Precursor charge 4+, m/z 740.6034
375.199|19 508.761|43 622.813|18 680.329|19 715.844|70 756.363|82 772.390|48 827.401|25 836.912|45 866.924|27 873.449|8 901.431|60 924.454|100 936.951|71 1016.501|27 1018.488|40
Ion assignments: 375.199 [y3]; 508.761 [y8(2+)]; 622.813 [y10(2+)]; 680.329 [y11(2+)]; 715.844 [y12(2+)]; 772.390 [y13(2+)]; 836.912 [y14(2+)]; 901.431 [y15(2+)]; 936.951 [y16(2+)]; 1018.488 [y17(2+)]; 756.363 [b7]; 924.454 [b9]
Rank 1: ADRLANDPAYAEELADLDQRIEDEAR (strong, 90%)
Bond coverage: 11 of 25 | Protein: GTPase Obg (obg, Q88Q08) | Protein's organism: Pseudomonas putida | Precursor neutral mass: 2958.384 Da | Order not fixed by the main ion series: A1-D7, P8-A9, L17-D18, Q19-D23, E24-R26

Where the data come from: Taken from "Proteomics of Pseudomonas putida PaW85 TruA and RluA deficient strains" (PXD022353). The sample was prepared from Pseudomonas putida KT2440. Sample conditions: strain: PaW85 (KT2440 isogenic); material: whole cells; genotype: truA deletion; medium: M9 glucose + casamino acids; time: mid-log phase. The proteins were cleaved with trypsin. The measurements were made on LTQ Orbitrap XL.